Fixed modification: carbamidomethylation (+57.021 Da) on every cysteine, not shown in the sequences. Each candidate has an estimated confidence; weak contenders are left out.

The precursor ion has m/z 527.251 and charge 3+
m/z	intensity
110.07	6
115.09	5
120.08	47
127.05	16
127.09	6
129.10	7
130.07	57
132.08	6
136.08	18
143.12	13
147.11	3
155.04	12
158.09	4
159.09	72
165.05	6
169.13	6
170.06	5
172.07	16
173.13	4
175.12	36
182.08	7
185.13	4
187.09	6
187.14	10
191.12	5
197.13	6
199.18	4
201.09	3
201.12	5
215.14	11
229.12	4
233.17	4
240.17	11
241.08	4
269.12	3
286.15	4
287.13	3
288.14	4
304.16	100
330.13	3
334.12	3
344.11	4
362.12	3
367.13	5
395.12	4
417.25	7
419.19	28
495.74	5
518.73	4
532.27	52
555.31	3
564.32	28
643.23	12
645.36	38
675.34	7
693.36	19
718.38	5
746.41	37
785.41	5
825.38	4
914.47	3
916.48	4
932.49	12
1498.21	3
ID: GNEAEFWTLLDER
How sure: fairly high
Other candidates: GNEEAFWTLLDER - very low
The fragments do not clearly separate these candidates.
Mods: none
Elemental formula: C70H102N18O24
Monoisotopic mass: 1578.7314 Da
Matched intensity: 60%
Bonds covered: 8 of 12
Ions assigned for the leading candidate: {"y2": 304.16, "immonium W": 159.09, "y4": 532.27, "immonium F": 120.08, "y5": 645.36, "y6": 746.41, "y1": 175.12, "y3": 419.19, "b2": 172.07, "y7": 932.49, "b2-NH3": 155.04, "internal-TL": 215.14, "internal-TL-CO": 187.14, "internal-TL-H2O": 197.13, "internal-LD-CO": 201.12, "y1-NH3": 158.09, "internal-LD": 229.12, "y2-H2O": 286.15, "internal-WT": 288.14, "y7-H2O": 914.47, "internal-EA": 201.09, "y2-NH3": 287.13, "internal-EAE": 330.13}

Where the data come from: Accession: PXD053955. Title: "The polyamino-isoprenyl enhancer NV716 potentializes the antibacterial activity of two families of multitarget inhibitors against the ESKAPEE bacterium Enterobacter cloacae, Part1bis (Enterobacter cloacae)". The sample analysed here came from Enterobacter cloacae. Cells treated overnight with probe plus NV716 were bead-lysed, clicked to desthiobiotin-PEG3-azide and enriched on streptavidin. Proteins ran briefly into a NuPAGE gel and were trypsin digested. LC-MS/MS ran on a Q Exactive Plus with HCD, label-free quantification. Conditions of this sample: strain: ATCC 23355; material: cell lysate; extract: streptavidin enrichment of click-labelled proteins. Proteolysis was carried out with trypsin. The instrument was Q Exactive Plus. The peak lists were processed by MaxQuant, which moves fragments of known charge to their 1+ m/z.